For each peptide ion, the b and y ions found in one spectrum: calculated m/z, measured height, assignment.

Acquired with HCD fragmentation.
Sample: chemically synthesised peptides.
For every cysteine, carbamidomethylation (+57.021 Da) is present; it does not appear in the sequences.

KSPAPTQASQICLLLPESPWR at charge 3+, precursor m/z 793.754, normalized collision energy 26
1. 771.378,1.00 (y6)
2. 884.462,0.23 (y7)
3. 386.193,0.16 (y6++)
4. 691.858,0.14 (b13++)
5. 748.401,0.13 (b14++)
6. 997.547,0.13 (y8)
7. 635.316,0.09 (b12++)
8. 545.283,0.08 (y4)
9. 1110.631,0.07 (y9)
10. 1270.661,0.06 (y10)
11. 442.735,0.05 (y7++)
12. 996.511,0.05 (b10)
13. 1109.595,0.05 (b11)
14. 384.224,0.04 (b4)
15. 555.301,0.04 (b11++)
16. 804.943,0.04 (b15++)
17. 674.326,0.03 (y5)
18. 1608.878,0.03 (b15)
19. 458.251,0.02 (y3)
20. 498.759,0.02 (b10++)
21. 710.383,0.02 (b7)
22. 781.420,0.02 (b8)
23. 1269.626,0.02 (b12)
24. 1382.710,0.02 (b13)
25. 1383.745,0.02 (y11)
26. 1495.794,0.02 (b14)
27. 175.119,0.01 (y1)
28. 216.134,0.01 (b2)

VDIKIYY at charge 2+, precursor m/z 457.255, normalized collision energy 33
1. 182.081,1.00 (y1)
2. 215.103,0.63 (b2)
3. 586.324,0.41 (y4)
4. 345.145,0.39 (y2)
5. 699.408,0.37 (y5)
6. 814.435,0.30 (y6)
7. 569.366,0.29 (b5)
8. 732.429,0.21 (b6)
9. 456.282,0.12 (b4)
10. 328.187,0.09 (b3)

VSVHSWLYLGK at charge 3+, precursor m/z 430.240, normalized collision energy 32
1. 204.134,1.00 (y2)
2. 502.272,0.77 (y8++)
3. 317.218,0.54 (y3)
4. 866.477,0.50 (y7)
5. 159.113,0.49 (y3++)
6. 480.282,0.46 (y4)
7. 147.113,0.30 (y1)
8. 187.108,0.19 (b2)
9. 779.445,0.19 (y6)
10. 593.366,0.18 (y5)
11. 595.322,0.18 (y10++)
12. 1003.536,0.16 (y8)
13. 423.235,0.06 (b4)
14. 510.267,0.06 (b5)
15. 551.806,0.06 (y9++)
16. 696.346,0.05 (b6)
17. 809.430,0.05 (b7)
18. 543.293,0.03 (b9++)
19. 240.644,0.02 (y4++)

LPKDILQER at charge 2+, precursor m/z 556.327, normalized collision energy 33
1. 499.785,1.00 (y8++)
2. 773.415,0.72 (y6)
3. 901.510,0.43 (y7)
4. 451.259,0.27 (y7++)
5. 658.388,0.24 (y5)
6. 545.304,0.19 (y4)
7. 998.563,0.15 (y8)
8. 175.119,0.11 (y1)
9. 211.144,0.07 (b2)
10. 454.266,0.07 (b4)
11. 432.220,0.06 (y3)
12. 304.162,0.03 (y2)
13. 567.350,0.03 (b5)
14. 339.239,0.02 (b3)
15. 680.434,0.01 (b6)

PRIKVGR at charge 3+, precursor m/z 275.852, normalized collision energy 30
1. 254.161,1.00 (b2)
2. 232.140,0.94 (y2)
3. 331.209,0.88 (y3)
4. 175.119,0.33 (y1)
5. 495.340,0.21 (b4)
6. 364.748,0.16 (y6++)
7. 459.304,0.13 (y4)
8. 367.245,0.08 (b3)
9. 248.174,0.07 (b4++)
10. 297.708,0.05 (b5++)
11. 572.388,0.04 (y5)
12. 166.108,0.03 (y3++)
13. 127.584,0.01 (b2++)